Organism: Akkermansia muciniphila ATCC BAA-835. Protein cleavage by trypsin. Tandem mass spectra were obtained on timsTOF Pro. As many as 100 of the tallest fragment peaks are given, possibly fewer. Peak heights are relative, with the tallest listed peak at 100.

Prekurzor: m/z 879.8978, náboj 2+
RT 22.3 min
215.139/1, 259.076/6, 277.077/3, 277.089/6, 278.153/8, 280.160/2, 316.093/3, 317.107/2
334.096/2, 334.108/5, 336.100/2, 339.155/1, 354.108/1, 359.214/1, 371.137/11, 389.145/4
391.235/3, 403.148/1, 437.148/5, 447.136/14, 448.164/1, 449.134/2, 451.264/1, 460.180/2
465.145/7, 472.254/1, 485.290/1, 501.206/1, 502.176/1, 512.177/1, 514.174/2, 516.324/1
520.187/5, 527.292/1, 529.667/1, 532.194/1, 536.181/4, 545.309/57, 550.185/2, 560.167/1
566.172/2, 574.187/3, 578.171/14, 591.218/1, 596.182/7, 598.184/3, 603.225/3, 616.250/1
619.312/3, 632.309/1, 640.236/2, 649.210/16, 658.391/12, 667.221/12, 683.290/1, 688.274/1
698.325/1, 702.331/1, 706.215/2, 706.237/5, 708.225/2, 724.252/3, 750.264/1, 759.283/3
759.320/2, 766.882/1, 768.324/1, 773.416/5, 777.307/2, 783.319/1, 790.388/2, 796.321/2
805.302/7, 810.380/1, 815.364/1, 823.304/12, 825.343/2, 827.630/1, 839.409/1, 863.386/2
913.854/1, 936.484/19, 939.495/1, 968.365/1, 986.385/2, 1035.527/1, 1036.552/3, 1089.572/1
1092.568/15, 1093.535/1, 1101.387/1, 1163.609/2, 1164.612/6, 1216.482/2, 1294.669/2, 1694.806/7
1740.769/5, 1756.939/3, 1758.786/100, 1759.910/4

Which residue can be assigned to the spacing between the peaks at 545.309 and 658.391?
The observed gap, 113.082, agrees with the residue mass of leucine or isoleucine (L/I), 113.084.

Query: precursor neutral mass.
1757.781 Da, obtained as 2 × (m/z − 1.00728).

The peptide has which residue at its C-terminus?
That is lysine (K).

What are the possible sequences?
* EM[Oxidation]GMMAGVYDIPGIMK [99%]

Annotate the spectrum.
1758.786: prec | 545.309: y5 | 936.484: y8 | 649.210: b6-H2O | 1092.568: y10 | 447.136: b4-H2O | 578.171: b5-H2O | 658.391: y6 | 823.304: b8 | 667.221: b6 | 278.153: y2 | 596.182: b5 | 805.302: b8-H2O | 465.145: b4 | 277.089: b2 | 259.076: b2-H2O | 334.108: b3 | 773.416: y7 | 706.237: b7-H2O | 437.148: a4 | 603.225: b6-CH4SO | 724.252: b7 | 391.235: y3 | 316.093: b3-H2O | 1163.609: y11 | 986.385: b9 | 336.100: int(M[Oxidation]GM) | 1294.669: y12 | 815.364: y15^2+ | 968.365: b9-H2O | 1101.387: b10

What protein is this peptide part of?
Uncharacterized protein (Amuc_0513, B2UNY1), residues 72 to 87.

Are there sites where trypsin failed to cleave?
None present.

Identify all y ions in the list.
y2, y3, y5, y6, y7, y8, y10, y11, y12 and y15.